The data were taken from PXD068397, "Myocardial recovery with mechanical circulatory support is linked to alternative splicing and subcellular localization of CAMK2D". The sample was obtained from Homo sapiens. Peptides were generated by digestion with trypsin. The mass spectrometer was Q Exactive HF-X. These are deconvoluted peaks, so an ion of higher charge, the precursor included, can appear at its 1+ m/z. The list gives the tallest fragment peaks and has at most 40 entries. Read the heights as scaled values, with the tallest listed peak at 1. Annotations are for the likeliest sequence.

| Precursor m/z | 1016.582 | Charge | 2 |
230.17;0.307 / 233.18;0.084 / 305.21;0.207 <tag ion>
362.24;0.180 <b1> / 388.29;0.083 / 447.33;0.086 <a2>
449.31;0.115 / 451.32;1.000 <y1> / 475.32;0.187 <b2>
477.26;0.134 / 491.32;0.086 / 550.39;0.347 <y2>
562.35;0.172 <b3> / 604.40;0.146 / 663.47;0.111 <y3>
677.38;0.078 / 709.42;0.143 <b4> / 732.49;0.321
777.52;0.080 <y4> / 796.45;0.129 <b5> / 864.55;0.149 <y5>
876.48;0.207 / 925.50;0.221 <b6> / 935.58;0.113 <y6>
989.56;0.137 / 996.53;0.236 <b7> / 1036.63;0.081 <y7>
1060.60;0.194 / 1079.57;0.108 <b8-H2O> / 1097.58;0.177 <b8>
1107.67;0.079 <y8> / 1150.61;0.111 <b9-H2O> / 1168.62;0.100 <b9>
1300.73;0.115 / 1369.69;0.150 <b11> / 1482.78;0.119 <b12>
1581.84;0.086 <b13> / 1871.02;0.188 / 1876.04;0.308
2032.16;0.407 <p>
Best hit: [TMTpro]-GLSFSEATASNLVK[TMTpro], 0.99
Mods: a TMTpro tag on the N-terminus and a TMTpro tag on K14 | Intensity explained: 66% | Bond coverage: 13 of 13 | Protein match: Gamma-adducin (ADD3, Q9UEY8) | Residues: 178-191 | Taxon: Homo sapiens | Neutral mass: 2031.149 Da | Stretches of unproven order: none